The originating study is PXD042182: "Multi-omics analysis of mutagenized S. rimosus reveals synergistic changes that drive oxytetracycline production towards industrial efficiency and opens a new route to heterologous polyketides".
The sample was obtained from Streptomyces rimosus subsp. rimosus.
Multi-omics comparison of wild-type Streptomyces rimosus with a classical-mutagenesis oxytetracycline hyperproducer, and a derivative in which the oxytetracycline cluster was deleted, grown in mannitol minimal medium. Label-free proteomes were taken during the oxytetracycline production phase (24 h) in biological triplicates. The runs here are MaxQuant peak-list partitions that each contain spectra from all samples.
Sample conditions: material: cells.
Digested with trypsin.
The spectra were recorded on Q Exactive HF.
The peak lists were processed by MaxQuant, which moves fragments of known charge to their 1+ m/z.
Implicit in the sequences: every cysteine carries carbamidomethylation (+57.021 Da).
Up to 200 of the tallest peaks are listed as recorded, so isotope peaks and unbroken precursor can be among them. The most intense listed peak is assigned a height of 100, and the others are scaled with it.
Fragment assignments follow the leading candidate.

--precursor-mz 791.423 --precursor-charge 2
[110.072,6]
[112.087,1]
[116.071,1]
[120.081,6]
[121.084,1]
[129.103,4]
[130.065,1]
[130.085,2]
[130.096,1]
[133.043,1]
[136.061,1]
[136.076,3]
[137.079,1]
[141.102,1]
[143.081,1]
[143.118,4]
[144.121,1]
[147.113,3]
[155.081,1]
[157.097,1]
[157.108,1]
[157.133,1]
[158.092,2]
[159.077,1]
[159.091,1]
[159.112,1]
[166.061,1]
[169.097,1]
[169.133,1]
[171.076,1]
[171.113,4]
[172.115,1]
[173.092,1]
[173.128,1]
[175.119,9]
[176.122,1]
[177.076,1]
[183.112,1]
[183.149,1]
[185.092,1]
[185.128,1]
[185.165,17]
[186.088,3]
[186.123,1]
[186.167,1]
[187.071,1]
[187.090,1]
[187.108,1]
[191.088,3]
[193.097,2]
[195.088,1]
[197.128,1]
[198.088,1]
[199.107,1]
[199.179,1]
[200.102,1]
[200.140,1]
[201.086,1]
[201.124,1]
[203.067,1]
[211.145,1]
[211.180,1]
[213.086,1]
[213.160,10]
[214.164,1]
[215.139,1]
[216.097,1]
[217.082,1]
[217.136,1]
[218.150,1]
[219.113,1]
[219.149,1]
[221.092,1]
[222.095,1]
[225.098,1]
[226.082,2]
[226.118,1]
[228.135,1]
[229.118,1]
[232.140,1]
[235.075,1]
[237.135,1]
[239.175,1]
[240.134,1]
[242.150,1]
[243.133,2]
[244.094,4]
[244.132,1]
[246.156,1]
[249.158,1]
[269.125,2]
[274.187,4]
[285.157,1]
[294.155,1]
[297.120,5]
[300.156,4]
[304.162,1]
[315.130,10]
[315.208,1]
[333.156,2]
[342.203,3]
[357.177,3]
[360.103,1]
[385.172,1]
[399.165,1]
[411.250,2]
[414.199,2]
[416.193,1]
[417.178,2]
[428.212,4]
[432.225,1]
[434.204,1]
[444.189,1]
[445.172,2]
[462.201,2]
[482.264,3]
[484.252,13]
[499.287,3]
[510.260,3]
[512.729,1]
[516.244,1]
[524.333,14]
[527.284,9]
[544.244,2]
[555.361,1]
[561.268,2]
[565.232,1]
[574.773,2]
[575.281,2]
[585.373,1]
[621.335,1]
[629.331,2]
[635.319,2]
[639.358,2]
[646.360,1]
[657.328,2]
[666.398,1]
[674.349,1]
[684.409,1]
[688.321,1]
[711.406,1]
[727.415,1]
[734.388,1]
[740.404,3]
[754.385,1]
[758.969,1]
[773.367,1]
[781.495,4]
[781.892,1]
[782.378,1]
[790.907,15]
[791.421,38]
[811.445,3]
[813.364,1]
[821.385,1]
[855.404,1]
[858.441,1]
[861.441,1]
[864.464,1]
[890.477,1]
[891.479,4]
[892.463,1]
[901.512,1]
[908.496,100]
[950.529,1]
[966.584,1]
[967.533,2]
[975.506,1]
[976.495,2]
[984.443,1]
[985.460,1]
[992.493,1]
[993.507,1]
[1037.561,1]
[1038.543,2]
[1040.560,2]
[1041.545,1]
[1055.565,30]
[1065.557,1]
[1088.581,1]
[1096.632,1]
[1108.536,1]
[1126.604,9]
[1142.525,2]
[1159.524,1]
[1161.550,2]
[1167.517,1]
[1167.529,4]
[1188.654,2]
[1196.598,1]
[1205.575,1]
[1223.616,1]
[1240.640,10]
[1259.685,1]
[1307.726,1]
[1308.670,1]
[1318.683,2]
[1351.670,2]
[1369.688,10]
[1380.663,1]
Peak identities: y1+ at 175.119, y2+ at 274.187, y3+ at 411.250, y4+ at 524.333, y5+ at 639.358, y6+ at 740.404, y7+ at 811.445, y8+ at 908.496, y9+ at 1055.565, y10+ at 1126.604, y11+ at 1240.640, y12+ at 1369.688, b2+ at 213.160, b3+ at 342.203, b5+ at 527.284, b6+ at 674.349, b12+ at 1308.670, y1-H2O+ at 157.108, y1-NH3+ at 158.092, y8-H2O+ at 890.477, y8-NH3+ at 891.479, y9-H2O+ at 1037.561, y9-NH3+ at 1038.543, y11-NH3+ at 1223.616, y12-H2O+ at 1351.670, b5-NH3+ at 510.260, b6-NH3+ at 657.328, b7-NH3+ at 754.385, a2+ at 185.165, a5+ at 499.287, a6+ at 646.360, p++ at 791.421, internal PA-CO at 141.102, internal AT-H2O at 155.081, internal PA at 169.097, internal AT at 173.092, internal NA at 186.088, internal DI-CO at 201.124, internal IE-CO at 215.139, internal EN-CO at 216.097, internal TD at 217.082, internal AF at 219.113, internal EN-H2O at 226.082, internal DI at 229.118, internal HV at 237.135, internal IE at 243.133, internal EN at 244.094, internal ENA-H2O at 297.120, internal ENA at 315.130, internal NAF at 333.156, internal IEN at 357.177, internal PATD at 385.172, internal IENA at 428.212, internal ENAF at 462.201, internal PATDIH at 635.319, imm(H) at 110.072, imm(R-NH3) at 112.087, imm(F) at 120.081, imm(F) M+1 at 121.084, y1+ M+1 at 176.122, a2+ M+1 at 186.167, b2+ M+1 at 214.164
Possible sequences:
  VIENAFPATDIHVR (prob. 99%)
Modifications: none
Molecular formula: C71H112N20O21
Calculated monoisotopic mass: 1580.8311 Da
Backbone bonds with an ion: 12 of 13
From protein: PhoH-like protein (ybeZ2, A0ABY3Z6W7)
Species: Streptomyces rimosus
Neutral mass: 1580.831 Da